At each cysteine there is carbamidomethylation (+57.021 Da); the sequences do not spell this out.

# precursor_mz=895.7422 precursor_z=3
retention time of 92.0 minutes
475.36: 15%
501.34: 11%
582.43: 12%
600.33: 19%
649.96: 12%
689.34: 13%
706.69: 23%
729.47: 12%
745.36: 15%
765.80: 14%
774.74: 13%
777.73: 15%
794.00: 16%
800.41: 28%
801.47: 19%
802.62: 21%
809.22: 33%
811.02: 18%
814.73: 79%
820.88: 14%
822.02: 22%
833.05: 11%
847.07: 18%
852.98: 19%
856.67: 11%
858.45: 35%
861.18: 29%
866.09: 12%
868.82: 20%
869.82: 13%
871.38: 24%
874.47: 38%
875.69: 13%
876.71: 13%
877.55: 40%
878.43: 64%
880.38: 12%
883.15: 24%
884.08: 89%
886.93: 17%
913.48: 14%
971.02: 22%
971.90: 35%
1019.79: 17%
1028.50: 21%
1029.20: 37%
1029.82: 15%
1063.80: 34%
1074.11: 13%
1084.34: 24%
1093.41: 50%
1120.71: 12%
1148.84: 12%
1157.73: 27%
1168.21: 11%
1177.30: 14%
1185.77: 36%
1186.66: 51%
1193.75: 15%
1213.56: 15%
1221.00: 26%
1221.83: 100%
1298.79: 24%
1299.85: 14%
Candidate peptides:
* LMAGQEDSNGCINYEAFVKHIMAS: 60%
Peak labels: 814.73 (y22 3+) | 1093.41 (y19 2+) | 877.55 (b16 2+) | 1185.77 (y21 2+) | 858.45 (y23 3+) | 1221.00 (y22 2+) | 971.02 (y17 2+) | 1028.50 (y18 2+) | 745.36 (b7) | 501.34 (b5) | 833.05 (b15-H2O 2+ or y14-H2O 2+)

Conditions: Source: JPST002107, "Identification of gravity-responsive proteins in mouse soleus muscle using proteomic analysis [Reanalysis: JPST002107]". Origin (species): Mus musculus. Proteomic study of mouse soleus muscle under altered gravity (spaceflight, hypergravity and hindlimb unloading) to find gravity-responsive proteins linked to muscle and bone loss. Muscles from male C57BL/6J mice were analysed against matched controls, and soluble and insoluble protein fractions appear to have been measured separately. enzyme=trypsin. Which instrument? LTQ Orbitrap Elite. Expect fragment mass errors of up to 0.5 m/z.